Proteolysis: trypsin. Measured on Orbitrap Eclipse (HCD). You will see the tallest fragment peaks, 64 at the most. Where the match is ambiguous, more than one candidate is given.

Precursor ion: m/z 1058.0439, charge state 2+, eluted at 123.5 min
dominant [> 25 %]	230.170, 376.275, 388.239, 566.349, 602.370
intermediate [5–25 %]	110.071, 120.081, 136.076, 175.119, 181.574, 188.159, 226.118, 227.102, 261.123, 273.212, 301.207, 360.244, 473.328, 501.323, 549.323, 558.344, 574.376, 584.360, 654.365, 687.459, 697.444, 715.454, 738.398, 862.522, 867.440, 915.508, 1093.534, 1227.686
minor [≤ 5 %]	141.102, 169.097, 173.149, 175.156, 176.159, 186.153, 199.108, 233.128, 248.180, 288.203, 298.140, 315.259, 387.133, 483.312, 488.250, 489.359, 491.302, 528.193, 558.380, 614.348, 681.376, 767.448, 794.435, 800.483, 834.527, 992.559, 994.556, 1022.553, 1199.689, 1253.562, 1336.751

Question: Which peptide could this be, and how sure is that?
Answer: [TMT6plex]-ASLTLFC[Carbamidomethyl]PEEGDW[Trp->Kynurenin]K[TMT6plex] [strong]

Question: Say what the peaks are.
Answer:
- cleaved tag, 230.170
- b4, 602.370
- b2, 388.239
- y1, 376.275
- y2, 566.349
- b3, 501.323
- b1, 301.207
- b5, 715.454
- a1, 273.212
- a3, 473.328
- y7, 1093.534
- y2-NH3, 549.323
- b4-H2O, 584.360
- a2, 360.244
- b6, 862.522
- y4, 738.398
- b5-H2O, 697.444
- immonium F, 120.081
- a4, 574.376
- a5, 687.459
- int PE, 227.102
- y5, 867.440
- a7, 994.556
- a6, 834.527
- y8, 1253.562
- int PE-CO, 199.108
- int C[Carbamidomethyl]PE, 387.133
- int PEEGD, 528.193
- b3-H2O, 483.312
- y3, 681.376
- b7, 1022.553

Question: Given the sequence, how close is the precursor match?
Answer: The mass error is -1.3 ppm, as the calculated m/z is 1058.0453.

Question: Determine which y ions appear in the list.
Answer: y1, y2, y3, y4, y5, y7 and y8.

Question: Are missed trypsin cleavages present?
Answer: No site was missed.